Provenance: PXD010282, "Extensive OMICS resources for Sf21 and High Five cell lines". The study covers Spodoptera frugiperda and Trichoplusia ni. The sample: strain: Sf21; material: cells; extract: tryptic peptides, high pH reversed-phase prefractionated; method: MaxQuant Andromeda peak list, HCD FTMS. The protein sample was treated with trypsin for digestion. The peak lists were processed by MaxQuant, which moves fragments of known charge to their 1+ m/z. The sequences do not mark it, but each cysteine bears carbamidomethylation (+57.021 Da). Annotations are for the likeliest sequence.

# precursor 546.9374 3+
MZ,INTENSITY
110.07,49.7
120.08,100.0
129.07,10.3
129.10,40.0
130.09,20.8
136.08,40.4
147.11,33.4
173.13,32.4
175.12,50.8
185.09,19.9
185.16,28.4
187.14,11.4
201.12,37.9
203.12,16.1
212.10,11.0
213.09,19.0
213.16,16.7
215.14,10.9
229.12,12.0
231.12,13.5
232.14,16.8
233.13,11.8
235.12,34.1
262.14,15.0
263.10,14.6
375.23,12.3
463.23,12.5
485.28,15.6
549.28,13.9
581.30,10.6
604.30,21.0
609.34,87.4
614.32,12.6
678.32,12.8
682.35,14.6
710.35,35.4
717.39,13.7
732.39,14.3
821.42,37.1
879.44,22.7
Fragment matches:
147.11: y(1) +K
262.14: y(2) +D
375.23: y(3) +L
609.34: y(5) +PH
821.42: y(7) +PD
129.07: b(2) +AG
129.10: y(1)-H2O
130.09: y(1)-NH3
463.23: internal-DPHL
110.07: H immonium
First choice: AGMQTVMVPDPHLDK, probability 90%
Backbone bonds with an ion: 6 of 14 | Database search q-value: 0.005 | Measured neutral mass: 1637.790 Da | Order taken from the database: A1-G2, M3-V8, P9-D10, P11-H12